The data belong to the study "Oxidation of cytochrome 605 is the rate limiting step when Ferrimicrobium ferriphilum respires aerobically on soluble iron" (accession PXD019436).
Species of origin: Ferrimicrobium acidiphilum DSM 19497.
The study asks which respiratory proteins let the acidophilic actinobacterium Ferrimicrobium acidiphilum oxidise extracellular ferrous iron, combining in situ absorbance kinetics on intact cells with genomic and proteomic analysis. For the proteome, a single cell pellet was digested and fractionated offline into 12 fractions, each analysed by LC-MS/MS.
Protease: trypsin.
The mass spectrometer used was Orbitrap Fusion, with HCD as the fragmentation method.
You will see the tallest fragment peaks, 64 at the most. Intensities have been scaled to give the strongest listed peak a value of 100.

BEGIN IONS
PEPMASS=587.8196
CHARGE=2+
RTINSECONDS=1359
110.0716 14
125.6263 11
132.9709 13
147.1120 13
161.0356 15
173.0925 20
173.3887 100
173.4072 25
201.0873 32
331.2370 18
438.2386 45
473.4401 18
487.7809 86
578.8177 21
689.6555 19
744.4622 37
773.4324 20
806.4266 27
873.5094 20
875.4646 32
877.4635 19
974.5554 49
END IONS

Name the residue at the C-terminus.
K, lysine.

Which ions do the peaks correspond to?
147.1120 y1; 331.2370 y3; 744.4622 y7; 873.5094 y8; 974.5554 y9; 487.7809 y9++; 201.0873 b2; 173.0925 a2; 578.8177 prec-H2O++

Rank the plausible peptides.
AETEGKVELAK, 99%

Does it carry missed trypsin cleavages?
Cleavage was missed after K6, for a total of 1.

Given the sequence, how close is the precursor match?
Theory gives m/z 587.8193; the error is then +0.5 ppm.

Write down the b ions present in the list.
b2.